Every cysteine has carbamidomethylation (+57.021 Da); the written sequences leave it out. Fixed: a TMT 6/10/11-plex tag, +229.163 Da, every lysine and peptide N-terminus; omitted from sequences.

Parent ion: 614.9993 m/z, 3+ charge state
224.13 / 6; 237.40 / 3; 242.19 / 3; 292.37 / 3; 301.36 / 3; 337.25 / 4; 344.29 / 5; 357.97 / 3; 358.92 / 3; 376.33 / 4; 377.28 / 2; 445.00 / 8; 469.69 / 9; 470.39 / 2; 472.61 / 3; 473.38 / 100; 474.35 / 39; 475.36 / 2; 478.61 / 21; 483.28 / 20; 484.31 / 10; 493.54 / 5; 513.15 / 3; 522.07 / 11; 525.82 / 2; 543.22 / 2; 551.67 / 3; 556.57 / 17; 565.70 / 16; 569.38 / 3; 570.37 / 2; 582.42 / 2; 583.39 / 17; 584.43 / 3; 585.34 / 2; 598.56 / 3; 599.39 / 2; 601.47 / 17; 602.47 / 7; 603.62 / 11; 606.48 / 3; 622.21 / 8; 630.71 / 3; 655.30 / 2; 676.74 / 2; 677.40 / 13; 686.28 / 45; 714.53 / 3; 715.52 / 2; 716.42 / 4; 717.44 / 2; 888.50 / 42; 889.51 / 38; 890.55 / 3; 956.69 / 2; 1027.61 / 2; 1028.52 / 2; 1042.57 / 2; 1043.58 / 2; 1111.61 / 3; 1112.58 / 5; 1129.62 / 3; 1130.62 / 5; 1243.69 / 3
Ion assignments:
y1 +K	376.33
y2 +P	473.38
y2²⁺	237.40
y3 +Q	601.47
y3²⁺	301.36
y4 +L	714.53
y4²⁺	357.97
y7²⁺ +PGS	478.61
b1 +N	344.29
b3 +PQ	569.38
b4 +M[Oxidation]	716.42
b6 +GD	888.50
b6²⁺	445.00
b7²⁺ +P	493.54
b8 +G	1042.57
b8²⁺	522.07
b9 +S	1129.62
b9²⁺	565.70
b11²⁺ +LQ	686.28
y3-H2O	583.39
b9-H2O	1111.61
b9-NH3	1112.58
b9-H2O²⁺	556.57
y7-H2O²⁺ or y7-NH3²⁺	469.69
y2 iso1	474.35
y3 iso1	602.47
b4 iso1	717.44
Matches:
- NPQM[Oxidation]GDPGSLQPK - confident
Modified residues: oxidation on M4
Elemental formula: C73[13C]8H133N19[15N]2O25S
Error: +2.7 ppm
Explained intensity: 69%
Protein's organism: Homo sapiens
Precursor neutral mass: 1841.976 Da
Stretches of unproven order: P2-Q3, G5-D6

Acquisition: The analysed material came from Homo sapiens. Sample details: run type: fraction series; strain: Jurkat; material: cells; health: T-cell acute lymphoblastic leukemia cell line; time: 4 hours; tmt channels: vehicle (DMSO) x3, ALV1 1 µM, ALV2 1 µM; fraction: 20. Protein cleavage by trypsin. For these measurements the instrument was Orbitrap Fusion Lumos and fragmentation was done by CID. Fragment m/z values are accurate only to about 0.5.